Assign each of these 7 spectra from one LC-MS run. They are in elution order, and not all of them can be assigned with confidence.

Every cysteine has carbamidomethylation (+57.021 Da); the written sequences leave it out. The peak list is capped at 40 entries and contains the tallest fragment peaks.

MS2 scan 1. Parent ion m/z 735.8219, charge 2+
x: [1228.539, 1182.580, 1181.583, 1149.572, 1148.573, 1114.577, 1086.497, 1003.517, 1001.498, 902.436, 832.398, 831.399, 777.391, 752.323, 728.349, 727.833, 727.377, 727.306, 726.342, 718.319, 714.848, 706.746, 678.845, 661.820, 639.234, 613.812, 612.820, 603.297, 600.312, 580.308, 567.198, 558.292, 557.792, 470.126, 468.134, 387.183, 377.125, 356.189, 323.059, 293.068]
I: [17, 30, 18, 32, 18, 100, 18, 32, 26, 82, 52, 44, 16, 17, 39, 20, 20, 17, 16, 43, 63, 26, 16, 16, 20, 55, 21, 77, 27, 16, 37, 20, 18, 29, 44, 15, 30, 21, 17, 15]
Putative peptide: CCFVALDPTEEK selected as M+2 (very strong, 99%)
Explained intensity: 39%; Order not shown by the fragments: P8-K12
Ion assignments:
603.30 → y5
718.32 → y6 +D
831.40 → y7 +L
902.44 → y8 +A
1001.50 → y9 +V
1148.57 → y10 +F
468.13 → b3 +CCF
567.20 → b4 +V
387.18 → y3-H2O
293.07 → a2
832.40 → y7 13C
1149.57 → y10 13C

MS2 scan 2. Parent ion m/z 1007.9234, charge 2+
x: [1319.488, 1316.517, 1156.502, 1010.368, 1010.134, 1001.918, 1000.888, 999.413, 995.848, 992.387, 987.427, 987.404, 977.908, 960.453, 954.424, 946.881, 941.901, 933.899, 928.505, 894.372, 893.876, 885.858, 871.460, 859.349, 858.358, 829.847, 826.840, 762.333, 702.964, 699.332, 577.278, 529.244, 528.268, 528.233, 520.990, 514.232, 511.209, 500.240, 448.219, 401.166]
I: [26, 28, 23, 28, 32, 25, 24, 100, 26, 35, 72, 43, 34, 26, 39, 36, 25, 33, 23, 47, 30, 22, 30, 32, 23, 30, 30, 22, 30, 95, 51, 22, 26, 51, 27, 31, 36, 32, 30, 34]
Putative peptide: DLGGNAK[+43.0058]CSDFTEEICR (weak, 40%)
Ion assignments:
577.28 → y4
954.42 → y7 +FTE
1156.50 → y9 +SD
1316.52 → y10 +C
893.88 → y15++
528.23 → b6
699.33 → b7 +K[+43.0058]
941.90 → y16-NH3++
511.21 → b6-NH3
500.24 → a6
999.41 → precursor-NH3++
894.37 → y15++ 13C

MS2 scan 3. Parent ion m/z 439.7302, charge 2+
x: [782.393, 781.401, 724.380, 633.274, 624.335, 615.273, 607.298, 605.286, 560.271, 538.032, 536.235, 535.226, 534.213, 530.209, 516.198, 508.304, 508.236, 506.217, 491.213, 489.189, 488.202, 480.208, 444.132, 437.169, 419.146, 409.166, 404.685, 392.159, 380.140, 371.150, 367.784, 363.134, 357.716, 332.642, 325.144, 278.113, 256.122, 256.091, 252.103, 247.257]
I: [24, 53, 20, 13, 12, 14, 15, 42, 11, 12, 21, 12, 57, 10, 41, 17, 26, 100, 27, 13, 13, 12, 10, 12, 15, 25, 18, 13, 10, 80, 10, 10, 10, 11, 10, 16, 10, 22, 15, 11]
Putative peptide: PGTDYVVK (strong, 95%)
Precursor error: -9.9 ppm; Explained intensity: 52%; Order not shown by the fragments: V7-K8
Ion assignments:
508.30 → y4
724.38 → y6 +TD
781.40 → y7 +G
256.12 → b3 +PGT
371.15 → b4 +D
534.21 → b5 +Y
633.27 → b6 +V
516.20 → b5-H2O
615.27 → b6-H2O
506.22 → a5
605.29 → a6
380.14 → internal TDY

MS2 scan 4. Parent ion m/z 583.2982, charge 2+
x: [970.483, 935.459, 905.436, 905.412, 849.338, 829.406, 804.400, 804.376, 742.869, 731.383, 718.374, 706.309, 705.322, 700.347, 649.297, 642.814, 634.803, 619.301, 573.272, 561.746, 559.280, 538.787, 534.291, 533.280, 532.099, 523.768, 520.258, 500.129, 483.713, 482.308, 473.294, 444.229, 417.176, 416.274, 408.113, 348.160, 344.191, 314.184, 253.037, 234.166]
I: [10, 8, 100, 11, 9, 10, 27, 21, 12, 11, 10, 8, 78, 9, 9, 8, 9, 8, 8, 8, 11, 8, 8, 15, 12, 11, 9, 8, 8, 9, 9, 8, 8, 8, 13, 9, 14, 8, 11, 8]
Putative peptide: FLTVGDWTAR (strong, 90%)
Precursor error: -9.4 ppm; Explained intensity: 43%; Order not shown by the fragments: F1-L2, G5-D6, W7-R10
Ion assignments:
533.28 → y4
705.32 → y6 +GD
804.40 → y7 +V
905.44 → y8 +T
444.23 → y8-H2O++
344.19 → b3-H2O

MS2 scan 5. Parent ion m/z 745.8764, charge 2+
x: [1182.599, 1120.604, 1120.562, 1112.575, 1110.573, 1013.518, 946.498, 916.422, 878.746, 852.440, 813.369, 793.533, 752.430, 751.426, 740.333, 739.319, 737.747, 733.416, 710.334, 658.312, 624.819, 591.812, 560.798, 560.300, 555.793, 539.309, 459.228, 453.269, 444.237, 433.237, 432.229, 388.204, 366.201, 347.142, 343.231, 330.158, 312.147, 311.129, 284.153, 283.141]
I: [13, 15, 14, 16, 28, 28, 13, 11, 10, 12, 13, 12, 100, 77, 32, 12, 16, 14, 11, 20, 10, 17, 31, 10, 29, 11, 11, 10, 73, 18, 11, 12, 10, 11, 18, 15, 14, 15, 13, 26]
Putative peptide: LDTFFDPPLPAEK selected as M+1 (weak, 60%)
Ion assignments:
444.24 → y4
751.43 → y7 +PPL
1013.52 → y9 +FD
739.32 → b6
539.31 → y5-H2O
733.42 → y7-H2O
459.23 → b4-H2O
752.43 → y7 13C

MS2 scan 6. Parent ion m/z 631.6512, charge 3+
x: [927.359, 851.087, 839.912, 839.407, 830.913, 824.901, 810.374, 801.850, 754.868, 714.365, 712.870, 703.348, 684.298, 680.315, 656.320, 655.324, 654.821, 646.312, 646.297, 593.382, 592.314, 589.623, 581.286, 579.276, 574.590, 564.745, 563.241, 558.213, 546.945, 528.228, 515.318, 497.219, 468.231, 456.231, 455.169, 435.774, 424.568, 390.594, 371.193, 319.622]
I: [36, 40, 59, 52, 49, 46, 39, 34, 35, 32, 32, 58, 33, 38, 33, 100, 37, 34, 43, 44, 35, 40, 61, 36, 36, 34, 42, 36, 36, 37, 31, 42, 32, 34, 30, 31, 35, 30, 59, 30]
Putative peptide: no confident match

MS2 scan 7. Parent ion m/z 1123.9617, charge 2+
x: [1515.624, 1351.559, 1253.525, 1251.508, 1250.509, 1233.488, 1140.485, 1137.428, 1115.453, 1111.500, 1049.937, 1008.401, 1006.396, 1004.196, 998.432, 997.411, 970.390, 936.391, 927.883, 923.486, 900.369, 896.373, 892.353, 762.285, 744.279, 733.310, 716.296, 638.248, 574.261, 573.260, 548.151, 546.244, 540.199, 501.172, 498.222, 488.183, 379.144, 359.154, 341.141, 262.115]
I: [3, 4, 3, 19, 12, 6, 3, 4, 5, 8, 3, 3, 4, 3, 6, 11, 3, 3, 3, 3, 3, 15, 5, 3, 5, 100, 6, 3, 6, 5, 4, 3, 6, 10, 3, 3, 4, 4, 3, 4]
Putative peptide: DFNPVCGTDMITYPNECTL (strong, 90%)
Precursor error: -10.7 ppm; Explained intensity: 62%; Order not shown by the fragments: D1-V5, G7-D9, Y13-L19
Ion assignments:
896.37 → y7
997.41 → y8 +T
573.26 → b5
733.31 → b6 +C
1006.40 → b9 +GTD
1137.43 → b10 +M
1250.51 → b11 +I
1351.56 → b12 +T
716.30 → y6-NH3
1233.49 → b11-NH3
1115.45 → precursor-NH3++
262.12 → internal FN
341.14 → internal PNE
501.17 → internal PNEC

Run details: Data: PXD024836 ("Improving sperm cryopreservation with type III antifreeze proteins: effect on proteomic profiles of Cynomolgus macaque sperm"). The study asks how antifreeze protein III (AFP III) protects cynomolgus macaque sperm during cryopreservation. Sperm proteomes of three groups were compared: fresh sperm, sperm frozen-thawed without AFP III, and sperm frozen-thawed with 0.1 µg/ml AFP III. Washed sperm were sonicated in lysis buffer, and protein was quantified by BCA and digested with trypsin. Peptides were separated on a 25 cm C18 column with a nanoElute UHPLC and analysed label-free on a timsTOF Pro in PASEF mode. Recorded for this sample: organism: Macaca fascicularis; material: sperm. The proteins had been digested by trypsin. MS used: timsTOF Pro.